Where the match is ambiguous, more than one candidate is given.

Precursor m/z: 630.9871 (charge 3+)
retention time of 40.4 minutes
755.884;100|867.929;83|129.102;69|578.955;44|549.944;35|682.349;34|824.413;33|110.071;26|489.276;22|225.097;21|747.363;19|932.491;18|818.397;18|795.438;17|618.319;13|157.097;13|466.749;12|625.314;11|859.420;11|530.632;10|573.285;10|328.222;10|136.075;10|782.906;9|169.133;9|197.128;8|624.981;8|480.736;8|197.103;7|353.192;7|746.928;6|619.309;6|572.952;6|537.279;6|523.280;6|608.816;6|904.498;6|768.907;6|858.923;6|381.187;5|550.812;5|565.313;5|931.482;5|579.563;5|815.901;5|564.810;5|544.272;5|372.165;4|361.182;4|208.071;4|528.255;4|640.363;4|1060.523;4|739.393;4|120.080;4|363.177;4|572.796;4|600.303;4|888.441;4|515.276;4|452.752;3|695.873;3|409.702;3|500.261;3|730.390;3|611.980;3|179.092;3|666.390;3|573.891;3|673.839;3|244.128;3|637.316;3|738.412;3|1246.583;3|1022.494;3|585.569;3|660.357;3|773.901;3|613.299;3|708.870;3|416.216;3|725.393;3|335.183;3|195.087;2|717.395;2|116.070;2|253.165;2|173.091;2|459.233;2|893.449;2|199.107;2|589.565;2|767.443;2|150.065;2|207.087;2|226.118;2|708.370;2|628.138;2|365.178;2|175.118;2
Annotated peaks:
361.182	y3+ +REG
489.276	y4+ +K
618.319	y5+ +E
747.363	y6+ +E
818.397	y7+ +A
409.702	y7++
931.482	y8+ +L
1060.523	y9+ +E
608.816	y10++ +R
682.349	y11++ +F
755.884	y12++ +F
824.413	y13++ +H
549.944	y13+++
867.929	y14++ +S
578.955	y14+++
611.980	y15+++ +V
157.097	b2+ +GV
244.128	b3+ +S
381.187	b4+ +H
528.255	b5+ +F
416.216	b7++ +FR
480.736	b8++ +E
537.279	b9++ +L
572.796	b10++ +A
637.316	b11++ +E
600.303	y5-H2O+
365.178	y6-H2O++
673.839	y11-NH3++
815.901	y13-NH3++
858.923	y14-H2O++
859.420	y14-NH3++
226.118	b3-H2O+
363.177	b4-H2O+
129.102	a2+
353.192	a4+
500.261	a5+
624.981	prec-H2O+++
625.314	prec-NH3+++
197.103	internal SH-CO
207.087	internal SH-H2O
225.097	internal SH
372.165	internal SHF
110.071	imm. H
120.080	imm. F
Best candidate: GVSHFFRELAEEKREG
Posterior probability: 99%
Error: +0.6 ppm | Matched intensity: 71% | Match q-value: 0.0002 | Taxon: Homo sapiens | Neutral mass: 1889.939 Da | Residues whose order the peaks leave open: R14-G16

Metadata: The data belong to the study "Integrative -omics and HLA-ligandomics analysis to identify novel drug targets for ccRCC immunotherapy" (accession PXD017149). Sample: Homo sapiens. HLA class I (W6/32) and class II (Tü39, L243) peptide complexes immunoaffinity purified from tissue; peptides analysed by reversed-phase nanoLC-MS/MS on LTQ Orbitrap, five technical replicates per sample; Proteome Discoverer search, unspecific cleavage, 5% FDR. The peptides went into the measurement without being digested by a protease. Run on LTQ Orbitrap, fragmented with HCD.